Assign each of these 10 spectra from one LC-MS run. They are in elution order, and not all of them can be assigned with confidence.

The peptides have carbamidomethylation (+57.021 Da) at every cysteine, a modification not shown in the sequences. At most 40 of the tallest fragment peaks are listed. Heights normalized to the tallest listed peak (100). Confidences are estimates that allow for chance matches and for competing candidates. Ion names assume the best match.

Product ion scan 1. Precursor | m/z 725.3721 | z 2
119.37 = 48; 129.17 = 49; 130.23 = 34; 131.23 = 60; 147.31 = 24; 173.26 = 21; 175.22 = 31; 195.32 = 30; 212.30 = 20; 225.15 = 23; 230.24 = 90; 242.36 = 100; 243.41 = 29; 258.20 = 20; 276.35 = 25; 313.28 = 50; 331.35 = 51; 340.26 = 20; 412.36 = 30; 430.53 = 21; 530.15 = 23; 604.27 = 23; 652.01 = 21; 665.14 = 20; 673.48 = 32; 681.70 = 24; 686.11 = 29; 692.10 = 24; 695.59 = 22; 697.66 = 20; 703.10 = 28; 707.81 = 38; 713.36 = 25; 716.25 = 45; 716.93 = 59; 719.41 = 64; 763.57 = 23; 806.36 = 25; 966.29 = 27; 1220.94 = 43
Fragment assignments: y1 at 147.31; y6 at 604.27; y7 at 719.41; y8 at 806.36; y12 at 1220.94; b2 at 230.24; b3 at 331.35; b4 at 430.53; y1-18 at 129.17; b2-18 at 212.30; b3-18 at 313.28; b4-18 at 412.36; b7-18 at 713.36; precursor-18(2+) at 716.25
Sequence: TQTVTISDTAN(+0.98)AVK - fairly high, 85%
Explained intensity: 40%; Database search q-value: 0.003; Species: Mus musculus; Measured neutral mass: 1448.730 Da; Residues the ladder does not order: T1-Q2, T5-I6, T9-V13

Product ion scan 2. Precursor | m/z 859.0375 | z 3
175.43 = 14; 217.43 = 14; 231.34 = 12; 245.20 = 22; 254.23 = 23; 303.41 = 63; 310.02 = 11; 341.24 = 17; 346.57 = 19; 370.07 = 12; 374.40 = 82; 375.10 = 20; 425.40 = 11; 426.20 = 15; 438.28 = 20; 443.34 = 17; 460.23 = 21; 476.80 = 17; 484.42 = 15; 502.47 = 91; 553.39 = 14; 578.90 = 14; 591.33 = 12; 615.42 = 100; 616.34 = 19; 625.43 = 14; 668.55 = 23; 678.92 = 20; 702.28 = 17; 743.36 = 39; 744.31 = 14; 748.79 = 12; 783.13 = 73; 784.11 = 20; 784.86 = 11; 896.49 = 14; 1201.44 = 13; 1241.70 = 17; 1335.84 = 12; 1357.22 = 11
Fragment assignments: y1 at 175.43; y2 at 303.41; y3 at 374.40; y4 at 502.47; y5 at 615.42; y6 at 743.36; b2 at 254.23; b3 at 341.24; b4 at 438.28; b5 at 553.39; b6 at 668.55; b7 at 783.13; b11 at 1241.70; b12(2+) at 678.92; y4-18 at 484.42; b8 or y15(2+) at 896.49; y5+i at 616.34; y6+i at 744.31; b7+i at 784.11
Sequence: RPSPDDDLTDEDNDDMQLQAQR via the M+1 peak - medium, 80%
Measured neutral mass: 2574.091 Da (M+1 peak)

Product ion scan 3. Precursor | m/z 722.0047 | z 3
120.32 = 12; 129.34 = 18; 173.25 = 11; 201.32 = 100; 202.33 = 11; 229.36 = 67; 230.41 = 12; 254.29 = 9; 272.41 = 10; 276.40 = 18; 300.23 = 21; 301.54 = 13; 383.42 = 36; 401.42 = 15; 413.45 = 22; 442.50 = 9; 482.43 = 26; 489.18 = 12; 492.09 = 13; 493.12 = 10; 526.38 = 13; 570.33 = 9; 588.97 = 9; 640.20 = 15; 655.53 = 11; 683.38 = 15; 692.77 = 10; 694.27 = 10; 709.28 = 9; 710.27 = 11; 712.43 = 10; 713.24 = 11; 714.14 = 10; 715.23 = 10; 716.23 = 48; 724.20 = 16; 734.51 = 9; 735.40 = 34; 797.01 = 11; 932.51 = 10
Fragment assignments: y2 at 276.40; y3 at 413.45; y5 at 655.53; y13(2+) at 797.01; y16(2+) at 932.51; b2 at 229.36; b3 at 300.23; b4 at 401.42; y1-18 at 129.34; b4-18 at 383.42; b5-18 at 482.43; a2 at 201.32; a3 at 272.41; imm(F) at 120.32
Sequence: DLATVAFCDAQSTQEIHEK via the M+1 peak - fairly high, 85%
Explained intensity: 52%; Species: Mus musculus; Measured neutral mass: 2162.992 Da (M+1 peak); Residues the ladder does not order: D1-L2, V5-A6, F7-Q14, E15-I16, E18-K19

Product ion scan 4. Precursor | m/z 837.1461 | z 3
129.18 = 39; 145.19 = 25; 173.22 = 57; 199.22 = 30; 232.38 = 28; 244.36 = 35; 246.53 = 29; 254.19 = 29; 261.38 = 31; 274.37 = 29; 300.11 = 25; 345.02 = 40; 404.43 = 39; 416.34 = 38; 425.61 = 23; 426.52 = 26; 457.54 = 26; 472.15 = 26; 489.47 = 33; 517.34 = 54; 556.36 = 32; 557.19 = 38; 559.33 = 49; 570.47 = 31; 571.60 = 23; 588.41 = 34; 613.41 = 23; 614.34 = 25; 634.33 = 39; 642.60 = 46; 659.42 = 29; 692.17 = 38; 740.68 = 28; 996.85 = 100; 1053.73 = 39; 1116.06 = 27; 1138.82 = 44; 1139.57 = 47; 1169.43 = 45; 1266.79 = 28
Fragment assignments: y6 at 642.60; y11 at 1138.82; y12 at 1266.79; y12(2+) at 634.33; y20(2+) at 996.85; b2 at 173.22; b3 at 244.36; b4 at 404.43; b5 at 517.34; b6 at 588.41; b7 at 659.42; y1-18 at 129.18; b12-18(2+) at 556.36; a2 at 145.19
Sequence: TAACLAAGNTVVIKPAQVTPLTALK via the M+1 peak - medium, 65% / TAACLAAGNTVVIKPAQ(+0.98)VTPLTALK - very low, 10% / TAACLAAGN(+0.98)TVVIKPAQVTPLTALK - very low, 10%
Species: Mus musculus; Measured neutral mass: 2508.416 Da (M+1 peak)

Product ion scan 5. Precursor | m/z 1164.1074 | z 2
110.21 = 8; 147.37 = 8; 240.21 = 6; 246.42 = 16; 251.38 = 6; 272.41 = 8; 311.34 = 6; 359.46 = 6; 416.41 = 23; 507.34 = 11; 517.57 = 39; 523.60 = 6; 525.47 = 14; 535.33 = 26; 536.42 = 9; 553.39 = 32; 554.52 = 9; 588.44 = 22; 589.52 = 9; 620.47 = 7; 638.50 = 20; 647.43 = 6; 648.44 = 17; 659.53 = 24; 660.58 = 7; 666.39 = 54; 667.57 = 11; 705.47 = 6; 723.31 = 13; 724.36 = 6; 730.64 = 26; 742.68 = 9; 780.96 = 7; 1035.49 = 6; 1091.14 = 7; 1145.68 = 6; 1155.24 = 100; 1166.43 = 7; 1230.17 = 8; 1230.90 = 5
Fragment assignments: y1 at 147.37; y2 at 246.42; y3 at 359.46; y5 at 517.57; y6 at 588.44; y7 at 659.53; y8 at 730.64; y14 at 1230.90; b5 at 553.39; b6 at 666.39; b7 at 723.31; b2-18 at 240.21; b3-18 at 311.34; b5-18 at 535.33; b6-18 at 648.44; b7-18 at 705.47; a5 at 525.47; a6 at 638.50; y4 or b4 at 416.41; precursor-18(2+) at 1155.24; imm(H) at 110.21; b5+i at 554.52; y6+i at 589.52; y7+i at 660.58; b6+i at 667.57; b7+i at 724.36
Sequence: EQASHLGGAVFSGAGN(+0.98)IAAATGLVK - medium, 75% / EQASHLGGAVFSGAGNIAAATGLVK via the M+1 peak - very low, 10%
Species: Mus musculus; Measured neutral mass: 2326.200 Da

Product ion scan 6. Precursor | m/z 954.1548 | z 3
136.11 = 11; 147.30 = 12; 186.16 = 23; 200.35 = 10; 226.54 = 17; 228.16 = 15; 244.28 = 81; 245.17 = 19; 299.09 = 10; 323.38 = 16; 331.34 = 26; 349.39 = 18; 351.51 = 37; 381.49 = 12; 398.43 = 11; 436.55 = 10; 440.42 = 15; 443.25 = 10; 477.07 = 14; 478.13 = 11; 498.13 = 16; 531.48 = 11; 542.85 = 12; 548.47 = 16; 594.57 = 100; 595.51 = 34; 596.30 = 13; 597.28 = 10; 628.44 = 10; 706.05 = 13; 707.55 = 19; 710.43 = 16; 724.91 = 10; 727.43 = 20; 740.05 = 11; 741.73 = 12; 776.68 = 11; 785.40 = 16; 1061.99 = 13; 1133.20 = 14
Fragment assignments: y1 at 147.30; y2 at 244.28; y4 at 440.42; y6 at 594.57; b2 at 228.16; b3 at 299.09; b4 at 398.43; b7 at 727.43; b7-17 at 710.43; y6+i at 595.51
Sequence: QVAVSELLENVGQVNEQDGGAQPGPVPK via the M+1 peak - medium, 75% / QVAVSELLEN(+0.98)VGQVNEQDGGAQPGPVPK - very low, 5%
Measured neutral mass: 2859.443 Da (M+1 peak)

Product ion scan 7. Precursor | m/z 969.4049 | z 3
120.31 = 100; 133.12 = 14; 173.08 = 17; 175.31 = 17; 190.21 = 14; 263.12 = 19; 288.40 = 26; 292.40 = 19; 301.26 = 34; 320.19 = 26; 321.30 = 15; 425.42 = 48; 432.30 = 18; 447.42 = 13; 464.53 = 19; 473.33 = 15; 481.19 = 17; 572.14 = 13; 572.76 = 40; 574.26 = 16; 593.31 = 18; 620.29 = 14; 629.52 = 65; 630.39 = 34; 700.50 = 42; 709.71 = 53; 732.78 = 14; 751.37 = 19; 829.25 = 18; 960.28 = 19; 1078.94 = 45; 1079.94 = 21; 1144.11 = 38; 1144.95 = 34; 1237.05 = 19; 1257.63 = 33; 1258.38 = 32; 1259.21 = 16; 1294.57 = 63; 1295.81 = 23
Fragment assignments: y1 at 175.31; y2 at 288.40; y3 at 425.42; y5 at 700.50; y7(2+) at 481.19; y10 at 1257.63; y10(2+) at 629.52; y11(2+) at 709.71; y17(2+) at 1078.94; y18(2+) at 1144.11; b2 at 173.08; b3 at 320.19; b6 at 620.29; b7 at 751.37; a3 at 292.40; y4 or b10(2+) at 572.76; imm(F) at 120.31
Sequence: GDFN(+0.98)GQMYETTEDCPSIMEQFHLR - low, 40% / GDFNGQ(+0.98)MYETTEDCPSIMEQFHLR - very low, 35%
Measured neutral mass: 2905.193 Da

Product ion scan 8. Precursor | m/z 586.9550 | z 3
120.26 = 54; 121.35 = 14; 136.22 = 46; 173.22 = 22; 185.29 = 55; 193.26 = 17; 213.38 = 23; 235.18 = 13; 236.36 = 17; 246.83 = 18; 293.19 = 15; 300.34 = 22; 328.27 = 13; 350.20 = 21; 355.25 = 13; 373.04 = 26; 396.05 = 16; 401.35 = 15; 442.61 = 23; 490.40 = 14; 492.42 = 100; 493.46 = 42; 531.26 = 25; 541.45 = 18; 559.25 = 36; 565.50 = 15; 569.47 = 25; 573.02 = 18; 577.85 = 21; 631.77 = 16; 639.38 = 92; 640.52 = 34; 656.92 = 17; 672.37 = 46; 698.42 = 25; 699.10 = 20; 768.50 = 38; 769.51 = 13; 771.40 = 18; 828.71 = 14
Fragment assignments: y4 at 492.42; y4(2+) at 246.83; y5 at 639.38; y6 at 768.50; b2 at 213.38; b3 at 328.27; b6 at 672.37; b7 at 771.40; a2 at 185.29; a3 at 300.34; imm(F) at 120.26; imm(Y) at 136.22; y4+i at 493.46; y5+i at 640.52; y6+i at 769.51
Sequence: VIN(+0.98)GTWVGYEFPGYR - fairly high, 95%
Explained intensity: 56%; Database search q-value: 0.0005; Species: Mus musculus; Measured neutral mass: 1757.843 Da; Residues the ladder does not order: V1-I2, G4-W6, G8-Y9, P12-R15

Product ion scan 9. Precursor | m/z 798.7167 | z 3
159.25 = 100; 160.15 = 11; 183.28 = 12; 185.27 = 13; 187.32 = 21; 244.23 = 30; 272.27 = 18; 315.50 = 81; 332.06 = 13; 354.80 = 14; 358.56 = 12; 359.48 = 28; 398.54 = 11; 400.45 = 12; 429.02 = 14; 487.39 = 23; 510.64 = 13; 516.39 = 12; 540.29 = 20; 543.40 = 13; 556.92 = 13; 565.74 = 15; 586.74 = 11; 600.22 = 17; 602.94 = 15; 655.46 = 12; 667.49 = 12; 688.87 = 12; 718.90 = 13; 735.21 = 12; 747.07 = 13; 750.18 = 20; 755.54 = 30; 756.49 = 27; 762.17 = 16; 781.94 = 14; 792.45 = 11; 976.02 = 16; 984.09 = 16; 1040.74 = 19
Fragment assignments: y3 at 359.48; y4 at 487.39; y9(2+) at 565.74; b3 at 315.50; b5 at 543.40; y2-18 or y4(2+) at 244.23; imm(W) at 159.25
Sequence: AGWLDSELNMFTHQYLQPSR via the M+1 peak - very low, 30% / AGWLDSELNMFTHQ(+0.98)YLQPSR - very low, 20% / AGWLDSELN(+0.98)MFTHQYLQPSR - very low, 15%
Measured neutral mass: 2393.128 Da (M+1 peak)

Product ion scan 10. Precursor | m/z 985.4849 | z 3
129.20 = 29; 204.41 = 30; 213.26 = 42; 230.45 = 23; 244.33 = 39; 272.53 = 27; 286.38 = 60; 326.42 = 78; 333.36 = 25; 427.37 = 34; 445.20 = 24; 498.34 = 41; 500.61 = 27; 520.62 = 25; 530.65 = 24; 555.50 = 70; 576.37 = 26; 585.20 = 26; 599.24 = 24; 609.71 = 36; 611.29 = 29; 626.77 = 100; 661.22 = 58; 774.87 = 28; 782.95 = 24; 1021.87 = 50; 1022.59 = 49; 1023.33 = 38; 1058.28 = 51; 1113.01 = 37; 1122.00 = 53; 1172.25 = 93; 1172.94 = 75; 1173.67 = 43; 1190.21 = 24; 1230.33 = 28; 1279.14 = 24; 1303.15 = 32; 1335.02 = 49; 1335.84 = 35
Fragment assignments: y2 at 204.41; y3 at 333.36; y6 at 661.22; y19(2+) at 1058.28; y20(2+) at 1122.00; y21(2+) at 1172.94; y24(2+) at 1335.02; b3 at 286.38; b5 at 498.34; b6 at 611.29; y1-18 at 129.20; y18(2+) or b19(2+) at 1022.59
Sequence: GDIPDLTQAPSSLM(+15.99)ETLEQ(+0.98)HLNTLEGK - low, 60% / GDIPDLTQAPSSLM(+15.99)ETLEQHLNTLEGK via the M+1 peak - very low, 15% / GDIPDLTQ(+0.98)APSSLM(+15.99)ETLEQHLNTLEGK - very low, 5%
Measured neutral mass: 2953.433 Da

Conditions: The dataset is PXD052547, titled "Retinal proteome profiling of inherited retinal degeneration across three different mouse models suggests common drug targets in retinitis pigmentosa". The sample under study is from Mus musculus. The sample: material: retina; genotype: RhoP23H/WT heterozygous; health: retinitis pigmentosa model (autosomal dominant). For digestion, trypsin was used. Precursors were fragmented using HCD; instrument: Orbitrap Fusion Lumos. MS2 resolution: low (0.5 m/z tolerance).